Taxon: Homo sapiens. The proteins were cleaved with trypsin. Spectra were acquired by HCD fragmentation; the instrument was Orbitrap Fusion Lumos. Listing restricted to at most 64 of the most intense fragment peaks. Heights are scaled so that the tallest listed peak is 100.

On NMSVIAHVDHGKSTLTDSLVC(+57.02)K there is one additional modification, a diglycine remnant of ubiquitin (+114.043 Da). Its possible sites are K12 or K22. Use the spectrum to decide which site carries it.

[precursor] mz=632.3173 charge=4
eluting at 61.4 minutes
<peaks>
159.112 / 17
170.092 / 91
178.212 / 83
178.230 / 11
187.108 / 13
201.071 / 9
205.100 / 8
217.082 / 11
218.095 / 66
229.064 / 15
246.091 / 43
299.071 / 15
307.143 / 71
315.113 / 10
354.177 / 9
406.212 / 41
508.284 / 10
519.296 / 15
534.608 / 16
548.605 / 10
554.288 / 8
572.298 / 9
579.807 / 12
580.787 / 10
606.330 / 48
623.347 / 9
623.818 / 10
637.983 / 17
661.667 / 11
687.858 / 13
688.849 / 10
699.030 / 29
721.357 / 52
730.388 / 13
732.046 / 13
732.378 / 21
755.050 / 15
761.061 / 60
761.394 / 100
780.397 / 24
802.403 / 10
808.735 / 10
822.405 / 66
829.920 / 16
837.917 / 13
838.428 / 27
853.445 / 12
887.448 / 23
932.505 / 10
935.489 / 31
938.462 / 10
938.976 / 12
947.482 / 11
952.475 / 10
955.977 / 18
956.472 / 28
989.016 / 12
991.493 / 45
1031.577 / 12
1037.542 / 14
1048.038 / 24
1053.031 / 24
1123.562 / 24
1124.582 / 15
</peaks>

The signal assigned to y2 at 307.143, y6 at 721.357 and y7 at 822.405 is compatible with K12 and not with K22. The modification is assigned to K12: NMSVIAHVDHGK(+114.04)STLTDSLVC(+57.02)K.

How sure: firm, 99%
Labelled peaks:
159.112,internal-SV-CO
187.108,internal-SV
217.082,internal-TD
218.095,a2
229.064,b2-NH3
246.091,b2
307.143,y2
315.113,b3-H2O
406.212,y3
519.296,y4
606.330,y5
699.030,y18+++
721.357,y6
732.046,y19+++
732.378,y19+++ 13C
761.061,y20+++
761.394,y20+++ 13C
780.397,y13++
822.405,y7
837.917,y14++
887.448,y15++
935.489,y8
955.977,y16++
956.472,y16++ 13C
991.493,y17++
1048.038,y18++
1123.562,y10